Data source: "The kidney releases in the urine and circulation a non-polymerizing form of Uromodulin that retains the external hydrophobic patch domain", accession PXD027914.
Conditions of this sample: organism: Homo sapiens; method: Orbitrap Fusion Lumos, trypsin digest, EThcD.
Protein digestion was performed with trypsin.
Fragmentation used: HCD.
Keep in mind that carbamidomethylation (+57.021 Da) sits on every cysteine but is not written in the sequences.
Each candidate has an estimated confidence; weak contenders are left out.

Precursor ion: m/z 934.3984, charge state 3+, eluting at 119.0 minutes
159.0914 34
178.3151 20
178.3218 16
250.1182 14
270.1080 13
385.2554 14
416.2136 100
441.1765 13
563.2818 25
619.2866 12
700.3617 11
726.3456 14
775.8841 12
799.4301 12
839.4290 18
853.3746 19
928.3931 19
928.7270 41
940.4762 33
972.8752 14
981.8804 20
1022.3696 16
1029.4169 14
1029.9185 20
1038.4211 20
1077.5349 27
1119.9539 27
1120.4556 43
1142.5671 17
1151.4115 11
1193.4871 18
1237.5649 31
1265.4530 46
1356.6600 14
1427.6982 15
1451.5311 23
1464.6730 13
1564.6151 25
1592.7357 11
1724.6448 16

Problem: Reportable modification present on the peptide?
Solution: No, nothing to report.

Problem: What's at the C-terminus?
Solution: Lysine [K].

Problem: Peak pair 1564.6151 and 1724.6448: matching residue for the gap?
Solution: The peaks are 160.0297 apart, matching cysteine (C) with carbamidomethylation with residue mass 160.0306.

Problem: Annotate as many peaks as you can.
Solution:
* 416.2136 = y4
* 563.2818 = y5
* 726.3456 = y6
* 839.4290 = y7
* 940.4762 = y8
* 1077.5349 = y9
* 1237.5649 = y10
* 619.2866 = y10²⁺
* 1022.3696 = b8
* 1151.4115 = b9
* 1265.4530 = b10
* 1451.5311 = b11
* 1564.6151 = b12
* 1724.6448 = b13
* 981.8804 = b15²⁺
* 1038.4211 = b16²⁺
* 1119.9539 = b17²⁺
* 1193.4871 = b18²⁺
* 972.8752 = b15-H2O²⁺
* 1029.4169 = b16-H2O²⁺
* 1029.9185 = b16-NH3²⁺
* 928.3931 = parent-H2O³⁺
* 928.7270 = parent-NH3³⁺
* 270.1080 = int(PGD)
* 159.0914 = immonium W
* 1120.4556 = b17²⁺ 13C

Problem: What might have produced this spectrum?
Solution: EDFEDRDDENWLCHTLYFPGDK
Certainty: 99%

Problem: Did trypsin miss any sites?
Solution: Missed after R6; count 1.